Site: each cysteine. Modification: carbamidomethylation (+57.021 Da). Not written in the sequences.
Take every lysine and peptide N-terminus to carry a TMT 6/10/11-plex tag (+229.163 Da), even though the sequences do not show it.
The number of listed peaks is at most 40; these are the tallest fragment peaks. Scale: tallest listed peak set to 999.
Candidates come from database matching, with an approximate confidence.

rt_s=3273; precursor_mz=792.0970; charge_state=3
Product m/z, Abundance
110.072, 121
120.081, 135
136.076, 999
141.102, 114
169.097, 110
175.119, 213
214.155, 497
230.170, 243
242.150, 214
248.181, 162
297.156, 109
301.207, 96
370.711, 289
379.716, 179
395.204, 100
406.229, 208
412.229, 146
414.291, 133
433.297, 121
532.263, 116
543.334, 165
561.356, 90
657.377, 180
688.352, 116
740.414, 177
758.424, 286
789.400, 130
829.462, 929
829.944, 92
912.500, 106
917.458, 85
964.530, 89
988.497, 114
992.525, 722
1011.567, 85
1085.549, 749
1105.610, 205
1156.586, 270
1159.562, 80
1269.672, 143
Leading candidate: AIENTAYIIAPAQTGVHYGR (0.99)
Modifications: only the fixed ones
Chemical formula: C104[13C]4H169N28[15N]O31
Matched intensity: 74%
Bond coverage: 17 of 19
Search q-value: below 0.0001
Taxon: Synechococcus elongatus
Neutral mass: 2373.269 Da
Residues whose order the peaks leave open: G15-V16, Y18-G19
Fragment matches:
m/z 175.12: y1
m/z 395.20: y3
m/z 532.26: y4
m/z 688.35: y6
m/z 789.40: y7
m/z 917.46: y8
m/z 988.50: y9
m/z 1085.55: y10
m/z 1156.59: y11
m/z 1269.67: y12
m/z 301.21: b1
m/z 414.29: b2
m/z 543.33: b3
m/z 657.38: b4
m/z 758.42: b5
m/z 829.46: b6
m/z 992.53: b7
m/z 1105.61: b8
m/z 740.41: b5-18
m/z 964.53: a7
m/z 141.10: int. AP-28
m/z 169.10: int. AP
m/z 297.16: int. PAQ
m/z 110.07: Imm-H
m/z 136.08: Imm-Y
m/z 230.17: whole tag

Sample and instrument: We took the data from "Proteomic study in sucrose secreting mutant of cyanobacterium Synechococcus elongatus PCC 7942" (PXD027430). The material is from Synechococcus elongatus PCC 7942 = FACHB-805. Sample details: strain: PCC 7942. The digest was prepared with trypsin. What were the spectra measured on? Q Exactive HF.